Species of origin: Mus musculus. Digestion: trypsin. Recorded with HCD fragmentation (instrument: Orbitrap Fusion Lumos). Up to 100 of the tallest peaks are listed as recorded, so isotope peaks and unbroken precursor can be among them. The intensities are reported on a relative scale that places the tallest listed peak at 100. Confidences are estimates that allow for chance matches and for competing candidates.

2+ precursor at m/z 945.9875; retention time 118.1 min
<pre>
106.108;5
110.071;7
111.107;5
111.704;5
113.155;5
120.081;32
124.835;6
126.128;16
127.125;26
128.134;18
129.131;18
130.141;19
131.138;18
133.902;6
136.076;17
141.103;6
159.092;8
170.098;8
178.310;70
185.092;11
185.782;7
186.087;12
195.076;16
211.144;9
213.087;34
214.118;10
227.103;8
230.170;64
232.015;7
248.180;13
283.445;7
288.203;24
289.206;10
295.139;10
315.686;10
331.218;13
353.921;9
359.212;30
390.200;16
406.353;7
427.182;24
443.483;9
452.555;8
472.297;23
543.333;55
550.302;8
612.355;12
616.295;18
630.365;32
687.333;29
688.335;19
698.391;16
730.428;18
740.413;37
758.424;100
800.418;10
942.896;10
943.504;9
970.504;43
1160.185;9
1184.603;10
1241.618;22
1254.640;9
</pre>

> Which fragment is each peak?
390.20 is y5; 359.21 is b1; 472.30 is b2; 543.33 is b3; 630.37 is b4; 758.42 is b5; 970.50 is b7; 1184.60 is b9; 1241.62 is b10; 612.36 is b4-H2O; 740.41 is b5-H2O; 331.22 is a1; 730.43 is a5; 185.09 is internal-PD-CO; 186.09 is internal-GGA; 213.09 is internal-PD; 214.12 is internal-VGG; 427.18 is internal-PDVD; 120.08 is F immonium; 230.17 is cleaved tag; 126.13 is reporter; 127.13 is reporter; 128.13 is reporter; 129.13 is reporter; 130.14 is reporter; 131.14 is reporter

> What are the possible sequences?
(tmt)-ELASQPDVDGFLVGGAS, confident